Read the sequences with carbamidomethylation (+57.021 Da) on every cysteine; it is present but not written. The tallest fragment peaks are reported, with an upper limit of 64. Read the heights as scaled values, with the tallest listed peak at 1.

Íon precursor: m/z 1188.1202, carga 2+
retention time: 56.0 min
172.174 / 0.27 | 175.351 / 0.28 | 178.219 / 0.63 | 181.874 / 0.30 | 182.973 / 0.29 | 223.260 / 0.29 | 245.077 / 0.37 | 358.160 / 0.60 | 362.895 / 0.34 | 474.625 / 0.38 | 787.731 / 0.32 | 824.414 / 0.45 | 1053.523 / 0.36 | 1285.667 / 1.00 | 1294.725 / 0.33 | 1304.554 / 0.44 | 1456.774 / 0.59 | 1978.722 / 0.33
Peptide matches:
* DELSTLLFYIKDINYDLATK, uncertain, 60%
Ion assignments:
172.174 / 0.27 (n/a) | 175.351 / 0.28 (n/a) | 178.219 / 0.63 (n/a) | 181.874 / 0.30 (n/a) | 182.973 / 0.29 (n/a) | 223.260 / 0.29 (n/a) | 245.077 / 0.37 (b2) | 358.160 / 0.60 (b3) | 362.895 / 0.34 (n/a) | 474.625 / 0.38 (n/a) | 787.731 / 0.32 (n/a) | 824.414 / 0.45 (y7) | 1053.523 / 0.36 (n/a) | 1285.667 / 1.00 (n/a) | 1294.725 / 0.33 (n/a) | 1304.554 / 0.44 (n/a) | 1456.774 / 0.59 (y12) | 1978.722 / 0.33 (n/a)

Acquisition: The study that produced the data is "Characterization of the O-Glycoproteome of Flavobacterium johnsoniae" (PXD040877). The sample analysed here came from Flavobacterium johnsoniae UW101. Recorded for this sample: strain: UW101; extract: SDS-PAGE gel bands, trypsin digest. The proteins were cleaved with trypsin. The spectra were recorded on Orbitrap Fusion Lumos.